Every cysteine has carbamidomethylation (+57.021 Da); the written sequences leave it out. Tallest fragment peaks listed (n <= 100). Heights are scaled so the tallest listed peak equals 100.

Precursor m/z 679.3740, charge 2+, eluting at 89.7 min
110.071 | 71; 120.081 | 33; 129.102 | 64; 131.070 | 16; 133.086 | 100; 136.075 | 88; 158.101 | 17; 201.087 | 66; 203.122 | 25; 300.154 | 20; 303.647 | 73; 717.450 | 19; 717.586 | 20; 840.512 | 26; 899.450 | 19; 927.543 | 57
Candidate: AEVMSPLQELIK (90%)
Elemental formula: C60H104N14O19S | Explained intensity: 33% | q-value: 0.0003 | Protein: ATP-dependent helicase/deoxyribonuclease subunit B (rexB, Q8DT75) | Position in protein: 443-454 | Taxon: Streptococcus mutans | Precursor neutral mass: 1356.733 Da
Peaks accounted for: 201.09 [b2], 129.10 [y1-H2O], 927.54 [y8], 840.51 [y7], 300.15 [b3]

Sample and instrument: Origin (species): Streptococcus mutans serotype C. Sample details: material: cytoplasmic membrane; medium: Terleckyj defined medium; genotype: sfp deletion. The proteins were cleaved with trypsin. Acquired on Q Exactive HF.